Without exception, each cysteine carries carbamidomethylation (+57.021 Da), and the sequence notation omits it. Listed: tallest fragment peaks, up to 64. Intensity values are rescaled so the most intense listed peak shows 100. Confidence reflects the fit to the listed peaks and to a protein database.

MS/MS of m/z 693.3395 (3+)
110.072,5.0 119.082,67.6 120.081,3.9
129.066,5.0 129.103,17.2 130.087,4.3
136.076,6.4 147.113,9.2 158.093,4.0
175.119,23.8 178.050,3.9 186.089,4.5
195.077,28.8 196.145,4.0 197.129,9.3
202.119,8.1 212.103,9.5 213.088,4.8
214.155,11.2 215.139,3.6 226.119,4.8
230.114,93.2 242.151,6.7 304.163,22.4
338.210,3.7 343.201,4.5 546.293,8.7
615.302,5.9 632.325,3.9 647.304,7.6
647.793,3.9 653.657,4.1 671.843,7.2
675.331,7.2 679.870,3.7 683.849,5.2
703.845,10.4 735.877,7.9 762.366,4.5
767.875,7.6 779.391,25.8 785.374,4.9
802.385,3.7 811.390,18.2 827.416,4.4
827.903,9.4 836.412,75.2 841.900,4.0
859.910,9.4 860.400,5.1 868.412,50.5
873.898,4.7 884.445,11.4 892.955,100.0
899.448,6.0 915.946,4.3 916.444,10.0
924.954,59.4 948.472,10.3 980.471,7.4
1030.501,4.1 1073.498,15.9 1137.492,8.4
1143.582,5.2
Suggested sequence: TQINSQLRPMM[Oxidation]SELEER
Probability correct: 60%
Other possibilities: TQINSQLRPM[Oxidation]MSELEER 35%
The site of the modification is ambiguous.
Protein match: Laminin subunit gamma-2 (LAMC2, Q13753); Taxon: Homo sapiens; Neutral mass: 2076.997 Da
Peak annotations for the first candidate: y1 +R = 175.119; y2 +E = 304.163; y4 +LE = 546.293; y5 +E = 675.331; y6 +S = 762.366; y9 +PMM[Oxidation] = 1137.492; y10^2 +R = 647.304; y11^2 +L = 703.845; y12^2 +Q = 767.875; y13^2 +S = 811.390; y14^2 +N = 868.412; y15^2 +I = 924.954; b2 +TQ = 230.114; b3 +I = 343.201; y1-NH3 = 158.093; y9-CH4SO = 1073.498; y10-CH4SO^2 = 615.302; y11-CH4SO^2 = 671.843; y12-CH4SO^2 = 735.877; y13-CH4SO^2 = 779.391; y13-H2O^2 = 802.385; y14-CH4SO^2 = 836.412; y15-CH4SO^2 = 892.955; y15-H2O^2 = 915.946; y15-NH3^2 = 916.444; y16-NH3^2 = 980.471; b2-H2O = 212.103; b2-NH3 = 213.088; a2 = 202.119; internal-QI-CO = 214.155; internal-QI = 242.151

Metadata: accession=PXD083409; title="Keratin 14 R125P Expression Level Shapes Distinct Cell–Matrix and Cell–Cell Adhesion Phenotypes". Sample species: Homo sapiens. Cells grown 72 h, crosslinked with DTBP, lysed in RIPA, cell bodies washed off, adhesion complexes scraped, acetone-precipitated, in-gel trypsin digested; nanoLC-MS/MS (UltiMate 3000, Q Exactive HF, 60 min gradient), Mascot/Scaffold spectral counting. Conditions of this sample: material: integrin adhesion complexes from keratinocytes; time: 72 h culture; extract: DTBP-crosslinked integrin adhesion complex isolation, in-gel trypsin digestion. The peptides result from digestion with trypsin. Which instrument? Q Exactive HF.